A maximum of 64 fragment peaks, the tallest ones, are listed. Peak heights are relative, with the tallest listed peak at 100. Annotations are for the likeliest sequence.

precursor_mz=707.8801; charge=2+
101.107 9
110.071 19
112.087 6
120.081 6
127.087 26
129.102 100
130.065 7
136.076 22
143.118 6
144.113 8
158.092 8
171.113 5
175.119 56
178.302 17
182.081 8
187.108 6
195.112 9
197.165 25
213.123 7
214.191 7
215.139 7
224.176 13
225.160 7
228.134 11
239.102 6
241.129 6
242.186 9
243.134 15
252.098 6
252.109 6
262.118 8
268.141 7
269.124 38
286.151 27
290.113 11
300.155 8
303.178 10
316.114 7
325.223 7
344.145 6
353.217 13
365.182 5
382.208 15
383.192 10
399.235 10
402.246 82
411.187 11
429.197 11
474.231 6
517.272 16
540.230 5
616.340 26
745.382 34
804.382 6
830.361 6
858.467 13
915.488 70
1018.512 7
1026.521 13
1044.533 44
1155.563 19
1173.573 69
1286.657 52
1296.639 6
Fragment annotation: 175.119 -> y1 +R, 303.178 -> y2 +Q, 402.246 -> y3 +V, 517.272 -> y4 +D, 616.340 -> y5 +V, 745.382 -> y6 +E, 858.467 -> y7 +I, 915.488 -> y8 +G, 1044.533 -> y9 +E, 1173.573 -> y10 +E, 1286.657 -> y11 +L, 242.186 -> b2 +KL, 158.092 -> y1-NH3, 286.151 -> y2-NH3, 1026.521 -> y9-H2O, 1155.563 -> y10-H2O, 224.176 -> b2-H2O, 225.160 -> b2-NH3, 353.217 -> b3-H2O, 101.107 -> a1, 214.191 -> a2, 143.118 -> internal GI-CO, 171.113 -> internal GI, 215.139 -> internal LE-CO, 228.134 -> internal VQ, 243.134 -> internal LE, 300.155 -> internal EGI, 316.114 -> internal EEG, 344.145 -> internal EVD, 429.197 -> internal LEEG, 112.087 -> imm R-NH3
Ranking:
1. KLEEGIEVDVQR 0.99
Modified residues: none; Monoisotopic mass: 1413.7464 Da; Intensity explained: 61%; Bond coverage: 11 of 11; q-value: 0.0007; Precursor neutral mass: 1413.746 Da

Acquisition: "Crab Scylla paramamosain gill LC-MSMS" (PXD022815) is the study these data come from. Sampled organism(s): Scylla paramamosain. Cleavage enzyme: trypsin. The instrument was Orbitrap Fusion Lumos, and the fragmentation method was HCD.